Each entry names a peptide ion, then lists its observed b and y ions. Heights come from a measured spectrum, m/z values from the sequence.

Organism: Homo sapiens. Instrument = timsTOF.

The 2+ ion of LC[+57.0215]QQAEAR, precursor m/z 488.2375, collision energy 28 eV
BEGIN PEAKS
274.122[1000] "b2"
446.236[415] "y4"
574.294[215] "y5"
702.353[277] "y6"
862.384[287] "y7"
END PEAKS

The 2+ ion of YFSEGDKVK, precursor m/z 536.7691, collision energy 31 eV
BEGIN PEAKS
311.139[213] "b2"
374.276[163] "y3"
398.171[89] "b3"
527.214[139] "b4"
546.325[179] "y5"
675.367[84] "y6"
699.262[98] "b6"
762.399[1000] "y7"
827.357[112] "b7"
909.468[239] "y8"
926.425[62] "b8"
END PEAKS

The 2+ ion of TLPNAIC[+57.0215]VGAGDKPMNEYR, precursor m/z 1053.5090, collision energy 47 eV
BEGIN PEAKS
581.268[621] "y4"
770.387[431] "b7"
809.361[333] "y6"
869.455[373] "b8"
997.514[340] "b10"
1054.535[1000] "b11"
1109.504[307] "y9"
1237.563[438] "y11"
1496.662[327] "y13"
END PEAKS

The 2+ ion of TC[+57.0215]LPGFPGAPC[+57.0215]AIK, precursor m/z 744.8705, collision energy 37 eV
BEGIN PEAKS
262.086[186] "b2"
375.170[772] "b3"
588.317[228] "y5"
676.312[648] "b6"
716.376[1000] "y7"
813.429[379] "y8"
960.497[241] "y9"
1114.571[331] "y11"
END PEAKS

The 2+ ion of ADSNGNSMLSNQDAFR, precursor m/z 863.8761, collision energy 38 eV
BEGIN PEAKS
508.251[758] "y4"
559.211[727] "b6"
636.310[1000] "y5"
750.353[748] "y6"
777.283[505] "b8"
837.385[889] "y7"
950.469[354] "y8"
1081.510[505] "y9"
1168.542[565] "y10"
1282.584[657] "y11"
1339.606[424] "y12"
END PEAKS

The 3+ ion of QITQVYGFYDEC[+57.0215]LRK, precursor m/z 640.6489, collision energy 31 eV
BEGIN PEAKS
343.198[641] "b3"
410.703[951] "y6 2+"
416.298[507] "y3"
471.256[634] "b4"
492.234[697] "y7 2+"
570.325[1000] "b5"
576.329[528] "y4"
594.279[774] "y9 2+"
675.811[676] "y10 2+"
705.371[253] "y5"
725.345[753] "y11 2+"
789.375[514] "y12 2+"
820.398[380] "y6"
839.898[873] "y13 2+"
983.461[296] "y7"
1130.530[310] "y8"
1187.551[634] "y9"
1350.615[352] "y10"
1449.683[465] "y11"
END PEAKS

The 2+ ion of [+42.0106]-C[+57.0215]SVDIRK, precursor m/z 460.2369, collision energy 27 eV
BEGIN PEAKS
290.081[359] "b2"
303.214[200] "y2"
389.149[193] "b3"
416.298[1000] "y3"
504.176[297] "b4"
531.325[979] "y4"
630.393[669] "y5"
773.361[338] "b6"
END PEAKS

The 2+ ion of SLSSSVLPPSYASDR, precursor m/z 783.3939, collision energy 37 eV
BEGIN PEAKS
462.219[635] "b5"
561.288[282] "b6"
674.372[1000] "b7"
698.310[394] "y6"
795.363[482] "y7"
892.416[859] "y8"
1005.500[453] "y9"
1104.568[247] "y10"
1365.664[182] "y13"
END PEAKS

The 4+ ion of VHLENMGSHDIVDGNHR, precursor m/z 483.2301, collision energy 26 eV
BEGIN PEAKS
237.135[271] "b2"
242.125[363] "y4 2+"
312.178[197] "y2"
463.228[137] "y8 2+"
483.242[359] "y4"
560.746[169] "b10 2+"
575.273[243] "y10 2+"
593.304[317] "b5"
598.269[377] "y5"
603.784[458] "y11 2+"
617.288[1000] "b11 2+"
669.304[285] "y12 2+"
697.338[507] "y6"
724.335[183] "b13 2+"
726.326[503] "y13 2+"
810.422[363] "y7"
868.398[412] "b8"
925.449[162] "y8"
END PEAKS

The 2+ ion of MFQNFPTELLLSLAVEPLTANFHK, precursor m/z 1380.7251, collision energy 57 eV
BEGIN PEAKS
616.320[806] "y5"
927.505[861] "y8"
1056.547[1000] "y9"
1221.597[681] "b10"
1534.797[528] "b13"
1539.853[500] "y14"
END PEAKS

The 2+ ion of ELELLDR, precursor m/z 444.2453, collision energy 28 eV
BEGIN PEAKS
290.146[298] "y2"
403.230[1000] "y3"
516.314[602] "y4"
645.357[848] "y5"
713.372[770] "b6"
758.441[330] "y6"
END PEAKS

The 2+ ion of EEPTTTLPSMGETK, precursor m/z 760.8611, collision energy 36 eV
BEGIN PEAKS
248.160[446] "y2"
356.145[1000] "b3"
434.225[639] "y4"
457.193[518] "b4"
749.350[699] "y7"
772.372[458] "b7"
862.434[976] "y8"
963.482[566] "y9"
1165.577[494] "y11"
1262.630[807] "y12"
1391.672[398] "y13"
END PEAKS

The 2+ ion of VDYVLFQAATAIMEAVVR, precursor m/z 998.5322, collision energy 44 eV
BEGIN PEAKS
378.166[320] "b3"
444.293[1000] "y4"
477.234[262] "b4"
737.387[408] "b6"
888.497[767] "y8"
989.545[466] "y9"
1060.582[408] "y10"
1259.678[515] "y12"
1406.746[718] "y13"
END PEAKS

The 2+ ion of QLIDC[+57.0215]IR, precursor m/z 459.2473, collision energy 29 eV
BEGIN PEAKS
288.203[387] "y2"
448.234[212] "y3"
563.261[727] "y4"
630.292[256] "b5"
676.345[1000] "y5"
743.376[316] "b6"
789.429[182] "y6"
END PEAKS